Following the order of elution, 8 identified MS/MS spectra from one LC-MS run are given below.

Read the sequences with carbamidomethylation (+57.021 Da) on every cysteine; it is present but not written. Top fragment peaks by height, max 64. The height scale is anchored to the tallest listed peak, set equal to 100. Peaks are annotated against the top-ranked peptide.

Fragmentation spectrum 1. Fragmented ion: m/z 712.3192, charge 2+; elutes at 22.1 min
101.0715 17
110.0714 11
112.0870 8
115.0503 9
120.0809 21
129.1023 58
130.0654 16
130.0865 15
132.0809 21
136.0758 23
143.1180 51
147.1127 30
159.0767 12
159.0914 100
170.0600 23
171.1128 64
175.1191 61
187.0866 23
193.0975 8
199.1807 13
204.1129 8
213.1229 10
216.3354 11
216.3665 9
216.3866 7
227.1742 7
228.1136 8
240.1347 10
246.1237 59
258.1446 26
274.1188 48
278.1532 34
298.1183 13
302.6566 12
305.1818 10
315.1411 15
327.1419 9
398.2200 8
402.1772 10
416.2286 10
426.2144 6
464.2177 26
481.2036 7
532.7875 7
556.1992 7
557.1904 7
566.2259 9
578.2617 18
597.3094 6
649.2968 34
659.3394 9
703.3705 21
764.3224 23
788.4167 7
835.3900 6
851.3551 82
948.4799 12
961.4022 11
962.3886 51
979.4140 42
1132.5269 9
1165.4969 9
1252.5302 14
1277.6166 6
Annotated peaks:
* 147.1127 = y1
* 278.1532 = y2
* 464.2177 = y4
* 578.2617 = y5
* 649.2968 = y6
* 764.3224 = y7
* 851.3551 = y8
* 979.4140 = y9
* 1165.4969 = y10
* 1252.5302 = y11
* 171.1128 = b2
* 258.1446 = b3
* 129.1023 = y1-H2O
* 130.0865 = y1-NH3
* 961.4022 = y9-H2O
* 962.3886 = y9-NH3
* 481.2036 = y9-H2O 2+
* 240.1347 = b3-H2O
* 426.2144 = b4-H2O
* 143.1180 = a2
* 159.0767 = int. AS
* 246.1237 = int. SW-CO
* 274.1188 = int. SW
* 402.1772 = int. SWQ
* 101.0715 = imm. Q
* 159.0914 = imm. W
Putative peptide: VASWQSDANGEMK as its M+1 isotope
P(correct): 99%
Modified residues: none
Residues the ladder does not order: V1-A2, G10-E11

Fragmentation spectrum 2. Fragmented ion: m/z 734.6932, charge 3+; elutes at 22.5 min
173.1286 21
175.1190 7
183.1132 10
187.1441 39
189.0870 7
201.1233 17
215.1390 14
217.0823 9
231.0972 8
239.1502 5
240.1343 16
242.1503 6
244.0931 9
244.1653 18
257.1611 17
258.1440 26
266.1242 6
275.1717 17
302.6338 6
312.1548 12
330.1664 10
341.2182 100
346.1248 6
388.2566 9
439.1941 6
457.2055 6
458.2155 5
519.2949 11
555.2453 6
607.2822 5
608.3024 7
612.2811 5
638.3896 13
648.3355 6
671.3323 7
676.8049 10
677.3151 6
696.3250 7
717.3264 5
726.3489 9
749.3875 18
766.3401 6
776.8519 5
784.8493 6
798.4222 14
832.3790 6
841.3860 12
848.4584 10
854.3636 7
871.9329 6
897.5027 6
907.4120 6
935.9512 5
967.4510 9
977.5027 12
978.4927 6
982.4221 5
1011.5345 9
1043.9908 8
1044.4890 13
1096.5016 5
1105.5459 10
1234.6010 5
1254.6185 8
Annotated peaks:
* 275.1717 = y2
* 388.2566 = y3
* 519.2949 = y4
* 648.3355 = y5
* 749.3875 = y6
* 848.4584 = y7
* 977.5027 = y8
* 1105.5459 = y9
* 935.9512 = y15 2+
* 1043.9908 = y17 2+
* 696.3250 = y17 3+
* 201.1233 = b2
* 330.1664 = b3
* 967.4510 = b8
* 612.2811 = b10 2+
* 676.8049 = b11 2+
* 726.3489 = b12 2+
* 776.8519 = b13 2+
* 841.3860 = b14 2+
* 257.1611 = y2-H2O
* 258.1440 = y2-NH3
* 608.3024 = y10-H2O 2+
* 677.3151 = y11-NH3 2+
* 183.1132 = b2-H2O
* 312.1548 = b3-H2O
* 717.3264 = b12-H2O 2+
* 832.3790 = b14-H2O 2+
* 173.1286 = a2
* 346.1248 = int. SEE
* 1044.4890 = y17 2+ 13C
Putative peptide: ISEEKNEHQQEVTEMLQK as its M+2 isotope
P(correct): 99%
Modified residues: none
Residues the ladder does not order: E4-H8, Q17-K18

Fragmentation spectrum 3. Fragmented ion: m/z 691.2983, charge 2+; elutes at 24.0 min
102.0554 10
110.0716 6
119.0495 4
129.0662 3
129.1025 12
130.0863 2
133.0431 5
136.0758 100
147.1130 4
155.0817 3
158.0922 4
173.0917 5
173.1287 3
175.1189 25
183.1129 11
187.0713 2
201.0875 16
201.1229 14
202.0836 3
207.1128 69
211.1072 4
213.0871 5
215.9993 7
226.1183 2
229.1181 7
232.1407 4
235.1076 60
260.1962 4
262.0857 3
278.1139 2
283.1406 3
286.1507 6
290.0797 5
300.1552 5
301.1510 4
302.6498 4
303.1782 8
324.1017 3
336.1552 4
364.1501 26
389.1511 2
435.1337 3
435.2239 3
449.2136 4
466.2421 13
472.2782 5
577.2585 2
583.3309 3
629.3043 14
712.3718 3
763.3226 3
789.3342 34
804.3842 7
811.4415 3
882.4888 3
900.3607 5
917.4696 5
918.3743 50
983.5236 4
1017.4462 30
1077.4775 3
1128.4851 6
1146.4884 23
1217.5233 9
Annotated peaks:
* 175.1189 = y1
* 303.1782 = y2
* 466.2421 = y3
* 629.3043 = y4
* 789.3342 = y5
* 918.3743 = y6
* 1017.4462 = y7
* 1146.4884 = y8
* 1217.5233 = y9
* 235.1076 = b2
* 364.1501 = b3
* 158.0922 = y1-NH3
* 286.1507 = y2-NH3
* 449.2136 = y3-NH3
* 900.3607 = y6-H2O
* 1128.4851 = y8-H2O
* 207.1128 = a2
* 336.1552 = a3
* 173.0917 = int. AE-CO
* 201.0875 = int. AE
* 201.1229 = int. EV-CO
* 211.1072 = int. EV-H2O
* 229.1181 = int. EV
* 262.0857 = int. EC-CO
* 290.0797 = int. EC
* 300.1552 = int. AEV
* 324.1017 = int. CY
* 389.1511 = int. VEC
* 102.0554 = imm. E
* 133.0431 = imm. C(cam)
* 136.0758 = imm. Y
Putative peptide: YAEVECYYQR as its M+1 isotope
P(correct): 99%
Modified residues: only the fixed ones
Residues the ladder does not order: none

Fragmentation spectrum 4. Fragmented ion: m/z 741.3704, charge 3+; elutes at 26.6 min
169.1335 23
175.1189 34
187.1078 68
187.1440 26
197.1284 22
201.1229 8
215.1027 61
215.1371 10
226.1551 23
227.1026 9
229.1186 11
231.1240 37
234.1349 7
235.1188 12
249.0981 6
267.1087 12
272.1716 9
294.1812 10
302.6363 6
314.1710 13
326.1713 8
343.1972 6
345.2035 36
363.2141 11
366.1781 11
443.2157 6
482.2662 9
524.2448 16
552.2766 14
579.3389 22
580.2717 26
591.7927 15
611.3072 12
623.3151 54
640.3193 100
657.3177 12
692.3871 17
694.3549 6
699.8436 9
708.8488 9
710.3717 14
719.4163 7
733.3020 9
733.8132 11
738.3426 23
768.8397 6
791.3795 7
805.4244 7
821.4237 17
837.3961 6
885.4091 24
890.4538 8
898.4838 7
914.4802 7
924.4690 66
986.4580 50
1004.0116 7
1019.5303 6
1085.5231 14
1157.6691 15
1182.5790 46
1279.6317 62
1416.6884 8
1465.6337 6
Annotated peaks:
* 175.1189 = y1
* 524.2448 = y4
* 623.3151 = y5
* 738.3426 = y6
* 885.4091 = y7
* 986.4580 = y8
* 1085.5231 = y9
* 1182.5790 = y10
* 591.7927 = y10 2+
* 1279.6317 = y11
* 640.3193 = y11 2+
* 1416.6884 = y12
* 708.8488 = y12 2+
* 821.4237 = y14 2+
* 1004.0116 = y17 2+
* 215.1027 = b2
* 314.1710 = b3
* 443.2157 = b4
* 580.2717 = b5
* 805.4244 = b7
* 699.8436 = y12-H2O 2+
* 924.4690 = b8-H2O
* 187.1078 = a2
* 552.2766 = a5
* 169.1335 = int. PV-CO
* 197.1284 = int. PV
* 201.1229 = int. VT
* 226.1551 = int. PK
* 229.1186 = int. VE
* 235.1188 = int. HP
* 249.0981 = int. EH-H2O
* 267.1087 = int. EH
* 294.1812 = int. PPV
* 363.2141 = int. HPK
* 366.1781 = int. VEH
Putative peptide: DVVEHPKHPPVTFDVGYER as its M+1 isotope
P(correct): 99%
Modified residues: none
Residues the ladder does not order: D1-V2, P6-K7, G16-E18

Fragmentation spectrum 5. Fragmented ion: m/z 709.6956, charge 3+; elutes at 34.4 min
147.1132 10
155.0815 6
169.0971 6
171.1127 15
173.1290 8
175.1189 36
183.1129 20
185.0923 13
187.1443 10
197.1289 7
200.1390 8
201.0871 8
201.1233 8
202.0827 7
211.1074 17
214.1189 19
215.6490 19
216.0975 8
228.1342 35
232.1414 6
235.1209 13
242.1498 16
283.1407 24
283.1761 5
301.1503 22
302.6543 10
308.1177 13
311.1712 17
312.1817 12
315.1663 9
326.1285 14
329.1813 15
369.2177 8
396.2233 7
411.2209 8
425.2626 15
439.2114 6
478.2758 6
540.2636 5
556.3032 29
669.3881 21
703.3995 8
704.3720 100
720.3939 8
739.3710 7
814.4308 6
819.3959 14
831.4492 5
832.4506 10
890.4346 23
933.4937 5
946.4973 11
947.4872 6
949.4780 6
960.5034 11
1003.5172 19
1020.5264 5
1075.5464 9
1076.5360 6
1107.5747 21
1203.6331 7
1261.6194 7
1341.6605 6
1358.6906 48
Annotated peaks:
* 175.1189 = y1
* 312.1817 = y2
* 425.2626 = y3
* 556.3032 = y4
* 669.3881 = y5
* 832.4506 = y6
* 946.4973 = y7
* 1075.5464 = y8
* 1358.6906 = y11
* 949.4780 = y16 2+
* 228.1342 = b2
* 329.1813 = b3
* 1341.6605 = y11-NH3
* 739.3710 = y12-H2O 2+
* 890.4346 = y15-NH3 2+
* 211.1074 = b2-NH3
* 311.1712 = b3-H2O
* 200.1390 = a2
* 326.1285 = int. GMH
* 439.2114 = int. IGMH
Putative peptide: LNTIGMHPSVENYLMLHR as its M+2 isotope
P(correct): 99%
Modified residues: none
Residues the ladder does not order: L1-N2, I4-H7, P8-V10

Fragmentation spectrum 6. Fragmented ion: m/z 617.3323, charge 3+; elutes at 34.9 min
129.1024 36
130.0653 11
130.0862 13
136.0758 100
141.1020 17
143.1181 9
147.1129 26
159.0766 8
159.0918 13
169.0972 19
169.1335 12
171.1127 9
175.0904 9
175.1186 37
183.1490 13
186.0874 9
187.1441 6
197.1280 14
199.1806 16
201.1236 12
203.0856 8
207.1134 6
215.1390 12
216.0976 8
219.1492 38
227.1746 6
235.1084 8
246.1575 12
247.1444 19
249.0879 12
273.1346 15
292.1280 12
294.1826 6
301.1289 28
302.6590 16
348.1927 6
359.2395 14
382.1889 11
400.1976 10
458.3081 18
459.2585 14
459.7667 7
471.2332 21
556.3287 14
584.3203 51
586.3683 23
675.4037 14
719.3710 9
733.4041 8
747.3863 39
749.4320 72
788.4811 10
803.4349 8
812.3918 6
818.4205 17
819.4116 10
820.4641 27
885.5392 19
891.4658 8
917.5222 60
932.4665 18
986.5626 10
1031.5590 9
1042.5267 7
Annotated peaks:
* 175.1186 = y1
* 246.1575 = y2
* 359.2395 = y3
* 458.3081 = y4
* 586.3683 = y5
* 749.4320 = y6
* 820.4641 = y7
* 917.5222 = y8
* 459.2585 = y8 2+
* 1031.5590 = y9
* 301.1289 = b2
* 400.1976 = b3
* 471.2332 = b4
* 584.3203 = b5
* 747.3863 = b6
* 818.4205 = b7
* 932.4665 = b8
* 803.4349 = y7-NH3
* 382.1889 = b3-H2O
* 273.1346 = a2
* 141.1020 = int. PA-CO
* 143.1181 = int. VA-CO
* 169.0972 = int. PA
* 171.1127 = int. VA
* 186.0874 = int. AN
* 207.1134 = int. YA-CO
* 235.1084 = int. YA
* 292.1280 = int. YQ
* 348.1927 = int. ALY
* 136.0758 = imm. Y
Putative peptide: HYVALYANPAYQVLAR as its M+1 isotope
P(correct): 99%
Modified residues: none
Residues the ladder does not order: H1-Y2

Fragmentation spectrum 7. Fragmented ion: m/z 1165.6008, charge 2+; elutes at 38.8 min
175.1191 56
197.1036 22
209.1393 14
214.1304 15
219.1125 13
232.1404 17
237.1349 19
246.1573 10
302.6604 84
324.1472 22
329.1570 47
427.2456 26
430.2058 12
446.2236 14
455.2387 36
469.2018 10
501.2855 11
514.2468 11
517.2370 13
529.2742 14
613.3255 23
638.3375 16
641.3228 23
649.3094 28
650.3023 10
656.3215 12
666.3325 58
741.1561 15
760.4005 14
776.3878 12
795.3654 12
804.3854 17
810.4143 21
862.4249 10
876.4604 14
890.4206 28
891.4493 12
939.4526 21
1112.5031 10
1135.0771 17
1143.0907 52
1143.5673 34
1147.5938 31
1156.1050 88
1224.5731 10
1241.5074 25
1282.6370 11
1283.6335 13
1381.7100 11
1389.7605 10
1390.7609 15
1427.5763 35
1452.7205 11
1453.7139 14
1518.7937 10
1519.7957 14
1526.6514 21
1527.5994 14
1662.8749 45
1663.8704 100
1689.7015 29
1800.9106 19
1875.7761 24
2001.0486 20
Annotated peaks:
* 175.1191 = y1
* 810.4143 = y7
* 939.4526 = y8
* 1282.6370 = y11
* 1381.7100 = y12
* 1452.7205 = y13
* 1662.8749 = y15
* 214.1304 = b2
* 329.1570 = b3
* 430.2058 = b4
* 529.2742 = b5
* 666.3325 = b6
* 876.4604 = b8
* 1389.7605 = b13
* 1518.7937 = b14
* 517.2370 = y5-NH3
* 197.1036 = b2-NH3
* 649.3094 = b6-NH3
* 638.3375 = a6
* 1283.6335 = y11 13C
* 1390.7609 = b13 13C
* 1453.7139 = y13 13C
* 1519.7957 = b14 13C
* 1663.8704 = y15 13C
Putative peptide: GRDTVHPLAVTLEELYNGSTR as its M+2 isotope
P(correct): 99%
Modified residues: none
Residues the ladder does not order: G1-R2, P7-L8, T11-E13, L15-T20

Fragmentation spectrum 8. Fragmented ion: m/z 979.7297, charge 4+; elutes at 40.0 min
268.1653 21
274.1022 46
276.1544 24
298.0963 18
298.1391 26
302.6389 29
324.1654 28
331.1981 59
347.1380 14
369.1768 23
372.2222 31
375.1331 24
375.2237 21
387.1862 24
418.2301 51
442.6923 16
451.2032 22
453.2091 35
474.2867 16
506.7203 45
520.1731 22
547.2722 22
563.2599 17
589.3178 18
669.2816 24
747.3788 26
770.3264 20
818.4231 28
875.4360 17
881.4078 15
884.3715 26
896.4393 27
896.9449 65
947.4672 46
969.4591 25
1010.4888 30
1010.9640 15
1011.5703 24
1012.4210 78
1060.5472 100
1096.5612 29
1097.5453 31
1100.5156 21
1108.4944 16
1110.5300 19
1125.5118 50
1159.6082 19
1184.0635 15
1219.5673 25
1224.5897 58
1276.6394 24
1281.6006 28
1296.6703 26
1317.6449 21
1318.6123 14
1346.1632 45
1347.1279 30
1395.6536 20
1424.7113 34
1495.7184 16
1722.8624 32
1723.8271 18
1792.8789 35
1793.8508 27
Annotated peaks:
* 331.1981 = y3
* 418.2301 = y4
* 547.2722 = y5
* 747.3788 = y7
* 818.4231 = y8
* 947.4672 = y9
* 1060.5472 = y10
* 1159.6082 = y11
* 1296.6703 = y12
* 1722.8624 = y16
* 1010.4888 = y18 2+
* 1110.5300 = y20 2+
* 1184.0635 = y21 2+
* 1219.5673 = y22 2+
* 1317.6449 = y24 2+
* 1346.1632 = y25 2+
* 324.1654 = b3
* 453.2091 = b4
* 669.2816 = b6
* 770.3264 = b7
* 884.3715 = b8
* 442.6923 = b8 2+
* 1012.4210 = b9
* 506.7203 = b9 2+
* 1125.5118 = b10
* 563.2599 = b10 2+
* 1224.5897 = b11
* 1281.6006 = b12
* 1792.8789 = b33 2+
* 1108.4944 = b10-NH3
* 268.1653 = int. PVA
* 298.0963 = int. HC
Putative peptide: VSHESETNQLVGPVAFTVHCPDVDHVLEATVESPSK as its M+1 isotope
P(correct): 99%
Modified residues: only the fixed ones
Residues the ladder does not order: V1-H3, S5-E6, P13-V14, T17-V18, H19-C20, P21-D24, T30-V31, P34-K36

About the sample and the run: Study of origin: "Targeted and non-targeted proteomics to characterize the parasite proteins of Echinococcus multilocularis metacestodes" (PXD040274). Sample origin: Echinococcus multilocularis. The study characterises the proteome of in vitro grown Echinococcus multilocularis metacestodes, comparing vesicle tissue, vesicle fluid and conditioned culture medium, plus vesicle fluid from infected mice, and uses targeted proteomics to follow uptake of HA-tagged antigen B subunits. Vesicle tissue lysed in 8 M urea, reduced, alkylated, short SDS-PAGE, lane cut into five slices, in-gel trypsin digestion; nanoLC C18 40-min gradient on Q Exactive, data-dependent top-10 label-free acquisition. The sample: material: metacestode vesicle tissue; method: nanoLC C18, Q Exactive, data-dependent label-free. Digestion enzyme: trypsin. Fragmentation = HCD.